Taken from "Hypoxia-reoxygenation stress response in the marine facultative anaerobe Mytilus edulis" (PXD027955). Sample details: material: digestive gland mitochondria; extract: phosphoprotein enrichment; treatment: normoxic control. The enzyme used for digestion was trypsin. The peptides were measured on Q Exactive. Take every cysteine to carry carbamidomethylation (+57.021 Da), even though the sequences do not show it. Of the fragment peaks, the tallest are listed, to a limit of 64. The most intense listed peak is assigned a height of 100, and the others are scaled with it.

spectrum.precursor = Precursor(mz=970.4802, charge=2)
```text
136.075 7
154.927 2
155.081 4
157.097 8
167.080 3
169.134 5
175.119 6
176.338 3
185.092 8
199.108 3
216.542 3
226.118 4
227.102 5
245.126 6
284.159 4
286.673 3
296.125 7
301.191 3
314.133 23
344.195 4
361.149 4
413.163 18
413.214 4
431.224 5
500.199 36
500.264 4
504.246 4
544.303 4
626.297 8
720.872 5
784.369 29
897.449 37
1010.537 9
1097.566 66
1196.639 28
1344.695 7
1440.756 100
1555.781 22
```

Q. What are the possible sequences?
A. SPEADPFVSLLSAGHEQR, 99%

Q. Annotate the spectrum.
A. a2 at 157.097 | b2-18 at 167.080 | y1 at 175.119 | b2 at 185.092 | int. PE-28 at 199.108 | int. PE at 227.102 | int. PF at 245.126 | b3-18 at 296.125 | b3 at 314.133 | int. PFV at 344.195 | int. PEAD at 413.163 | b5 at 500.199 | y5 at 626.297 | y7 at 784.369 | y8 at 897.449 | y9 at 1010.537 | y10 at 1097.566 | y11 at 1196.639 | y13 at 1440.756 | y14 at 1555.781

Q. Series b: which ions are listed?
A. b2, b3 and b5.

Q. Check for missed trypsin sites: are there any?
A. No.

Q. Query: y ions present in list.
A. y1, y5, y7, y8, y9, y10, y11, y13 and y14.

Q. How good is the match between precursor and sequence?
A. A theoretical m/z of 970.4791 puts the error at +1.2 ppm.